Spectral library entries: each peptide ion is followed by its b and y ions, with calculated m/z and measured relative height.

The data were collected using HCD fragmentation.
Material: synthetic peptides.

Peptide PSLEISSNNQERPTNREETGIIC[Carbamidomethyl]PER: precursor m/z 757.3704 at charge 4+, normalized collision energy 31
(175.119,31) <y1+>
(185.092,41) <b2+>
(298.176,15) <b3+>
(401.214,4) <y3+>
(427.219,32) <b4+>
(674.329,4) <y5+>
(728.349,4) <b19+++>
(800.716,16) <y20+++>
(829.726,80) <y21+++>
(836.410,5) <y14++>
(844.435,5) <y7+>
(867.421,79) <y22+++>
(910.435,69) <y23+++>
(914.460,6) <y15++>
(942.453,8) <b9+>
(948.130,56) <y24+++>
(977.140,100) <y25+++>

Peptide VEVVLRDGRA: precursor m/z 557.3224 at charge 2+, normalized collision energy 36
(229.118,96) <b2+>
(246.156,2) <y2+>
(303.178,100) <y3+>
(328.187,39) <b3+>
(344.198,4) <y6++>
(393.733,3) <y7++>
(418.204,14) <y4+>
(427.255,6) <b4+>
(434.748,3) <b8++>
(443.267,52) <y8++>
(507.788,6) <y9++>
(512.799,13) <b9++>
(540.339,2) <b5+>
(687.390,3) <y6+>
(696.440,7) <b6+>
(786.458,3) <y7+>
(811.467,100) <b7+>
(868.489,51) <b8+>
(885.526,8) <y8+>

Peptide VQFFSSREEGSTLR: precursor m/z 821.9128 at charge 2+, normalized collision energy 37
(175.119,84) <y1+>
(228.134,100) <b2+>
(288.203,10) <y2+>
(375.203,27) <b3+>
(389.251,2) <y3+>
(474.249,2) <y8++>
(476.283,2) <y4+>
(517.765,1) <y9++>
(533.304,42) <y5+>
(561.281,6) <y10++>
(634.815,8) <y11++>
(662.347,22) <y6+>
(708.349,10) <y12++>
(772.379,9) <y13++>
(791.389,23) <y7+>
(852.436,6) <b7+>
(981.479,7) <b8+>
(1110.521,17) <b9+>
(1167.543,5) <b10+>
(1254.575,2) <b11+>
(1355.623,18) <b12+>
(1468.707,5) <b13+>

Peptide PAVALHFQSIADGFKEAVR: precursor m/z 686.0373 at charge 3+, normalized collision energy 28
(169.097,43) <b2+>
(175.119,12) <y1+>
(268.166,30) <b3+>
(301.685,4) <y5++>
(339.203,40) <b4+>
(345.224,7) <y3+>
(368.711,2) <b7++>
(375.219,2) <y6++>
(403.730,43) <y7++>
(432.740,7) <b8++>
(452.287,18) <b5+>
(461.243,10) <y8++>
(474.267,15) <y4+>
(476.256,20) <b9++>
(496.762,10) <y9++>
(532.798,2) <b10++>
(553.304,2) <y10++>
(568.317,3) <b11++>
(589.346,18) <b6+>
(596.820,10) <y11++>
(602.362,17) <y5+>
(625.830,7) <b12++>
(654.341,23) <b13++>
(660.849,13) <y12++>
(734.383,40) <y13++>
(736.414,8) <b7+>
(749.430,2) <y6+>
(802.913,100) <y14++>
(806.452,26) <y7+>
(856.444,3) <b16++>
(859.455,40) <y15++>
(864.473,6) <b8+>
(894.973,64) <y16++>
(921.479,24) <y8+>
(944.507,42) <y17++>
(951.505,11) <b9+>
(980.026,27) <y18++>
(992.516,28) <y9+>
(1105.600,2) <y10+>
(1135.626,2) <b11+>
(1192.632,11) <y11+>
(1250.653,10) <b12+>
(1320.691,3) <y12+>

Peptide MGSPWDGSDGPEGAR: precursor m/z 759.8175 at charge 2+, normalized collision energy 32
(175.119,24) <y1+>
(189.069,11) <b2+>
(276.101,10) <b3+>
(303.178,19) <y3+>
(573.744,8) <y11++>
(586.294,70) <y6+>
(622.271,95) <y12++>
(665.787,7) <y13++>
(674.260,6) <b6+>
(701.321,17) <y7+>
(788.353,17) <y8+>
(845.375,83) <y9+>
(960.402,100) <y10+>
(1146.481,42) <y11+>
(1243.534,25) <y12+>
(1387.587,11) <y14+>

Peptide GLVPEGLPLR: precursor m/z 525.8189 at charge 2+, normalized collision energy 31
(171.113,15) <b2+>
(175.119,3) <y1+>
(270.181,6) <b3+>
(288.203,1) <y2+>
(385.256,10) <y3+>
(391.232,100) <y7++>
(440.766,4) <y8++>
(498.340,1) <y4+>
(555.361,30) <y5+>
(666.382,1) <b7+>
(684.404,18) <y6+>
(763.435,1) <b8+>
(781.457,85) <y7+>
(880.525,2) <y8+>